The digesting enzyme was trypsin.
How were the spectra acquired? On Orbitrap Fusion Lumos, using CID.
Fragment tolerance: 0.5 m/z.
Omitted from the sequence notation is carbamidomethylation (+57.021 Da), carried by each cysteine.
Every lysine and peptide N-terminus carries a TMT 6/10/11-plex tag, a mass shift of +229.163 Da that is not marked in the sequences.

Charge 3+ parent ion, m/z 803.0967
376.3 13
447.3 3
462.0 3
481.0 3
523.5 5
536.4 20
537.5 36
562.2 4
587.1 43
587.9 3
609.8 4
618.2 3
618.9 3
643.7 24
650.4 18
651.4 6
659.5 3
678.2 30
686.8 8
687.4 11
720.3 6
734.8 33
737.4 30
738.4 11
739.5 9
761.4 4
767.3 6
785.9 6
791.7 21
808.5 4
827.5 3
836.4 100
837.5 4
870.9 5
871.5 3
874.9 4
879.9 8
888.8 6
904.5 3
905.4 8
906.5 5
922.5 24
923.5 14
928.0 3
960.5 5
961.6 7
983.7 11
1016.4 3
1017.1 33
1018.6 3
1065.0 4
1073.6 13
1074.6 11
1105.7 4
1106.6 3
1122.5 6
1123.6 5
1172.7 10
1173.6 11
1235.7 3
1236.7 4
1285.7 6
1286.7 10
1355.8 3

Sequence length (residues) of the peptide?
A total of 17 residues.

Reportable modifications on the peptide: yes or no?
No, none.

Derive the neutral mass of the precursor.
Computed: 2406.268 Da. Method: (m/z − 1.00728) × 3.

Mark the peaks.
ion	m/z
y1 +K	376.3
y2 +C	536.4
y3 +N	650.4
y4 +S	737.4
y5 +A	808.5
y6 +N	922.5
y8 +SL	1122.5
y9 +L	1235.7
y15^2	983.7
b6	960.5
b7 +I	1073.6
b7^2	537.5
b8 +V	1172.7
b8^2	587.1
b9 +L	1285.7
b9^2	643.7
b13^2	836.4
y6-H2O	904.5
y6-NH3	905.4
y7-NH3	1018.6
b10-NH3	1355.8
b10-H2O^2	678.2
b12-H2O^2	791.7
y3 isotope	651.4
y4 isotope	738.4
y6-NH3 isotope	906.5
y6 isotope	923.5
b7 isotope	1074.6
y8 isotope	1123.6

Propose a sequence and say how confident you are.
VLEDCNIVLSLNASNCK
Confidence: high

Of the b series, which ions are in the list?
b6, b7, b8, b9 and b13.

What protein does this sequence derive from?
Zinc finger CCCH domain-containing protein 7A (ZC3H7A, Q8IWR0), residues 108 to 124.